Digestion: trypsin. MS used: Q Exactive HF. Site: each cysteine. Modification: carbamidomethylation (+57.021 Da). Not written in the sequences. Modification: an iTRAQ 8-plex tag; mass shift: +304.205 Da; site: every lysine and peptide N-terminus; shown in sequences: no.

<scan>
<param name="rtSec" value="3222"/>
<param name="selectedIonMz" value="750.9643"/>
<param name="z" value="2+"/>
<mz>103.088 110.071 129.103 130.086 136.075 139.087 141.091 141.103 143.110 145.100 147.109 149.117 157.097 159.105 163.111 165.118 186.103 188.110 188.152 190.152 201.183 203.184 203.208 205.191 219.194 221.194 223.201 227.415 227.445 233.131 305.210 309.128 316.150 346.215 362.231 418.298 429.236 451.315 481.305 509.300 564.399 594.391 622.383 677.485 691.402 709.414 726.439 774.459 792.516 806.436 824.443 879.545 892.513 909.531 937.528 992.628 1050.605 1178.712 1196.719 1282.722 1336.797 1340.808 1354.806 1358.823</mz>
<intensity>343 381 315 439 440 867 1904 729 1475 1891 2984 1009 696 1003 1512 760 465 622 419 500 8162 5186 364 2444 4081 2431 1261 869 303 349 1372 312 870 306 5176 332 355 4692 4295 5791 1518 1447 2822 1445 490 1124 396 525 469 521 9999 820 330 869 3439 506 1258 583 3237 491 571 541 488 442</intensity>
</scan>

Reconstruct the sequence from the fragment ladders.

The precursor ion at m/z 750.9643 carries charge 2+, so its neutral mass is 1499.914 Da.

Series: y; read from: C-terminus; start: water plus a proton (19.018):
y1 451.315: +432.297 = K(+304.21)
y2 564.399: +113.084 = L/I
y3 677.485: +113.086 = L/I
y4 792.516: +115.031 = D
y5 879.545: +87.029 = S
y6 992.628: +113.083 = L/I
What is left from the last y ion to MH+: 508.29 = a gap that may be F + G, after taking off the terminal +304.21 (this step gives no order)

b series, N-terminal residue first, counted from a proton (1.007):
b1 362.231: +361.224 = G with the terminal +304.21
b2 509.300: +147.069 = F
b3 622.383: +113.083 = L/I
b4 709.414: +87.031 = S
b5 824.443: +115.029 = D
b6 937.528: +113.085 = L/I
b7 1050.605: +113.077 = L/I
From the last b ion to the whole peptide (MH+ - H2O): 432.31 = K(+304.21)

Answer: the peptide is GFLSDLLK, with calculated mass 1499.917 Da. The mass differences alone cannot distinguish L from I.

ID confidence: 0.99
Peak labels: tag ion 305.210; int. LSD 316.150; b1 362.231; y1 451.315; a2 481.305; b2 509.300; y2 564.399; a3 594.391; b3 622.383; y3 677.485; b4-18 691.402; b4 709.414; y4 792.516; b5-18 806.436; b5 824.443; y5 879.545; a6 909.531; b6 937.528; y6 992.628; b7 1050.605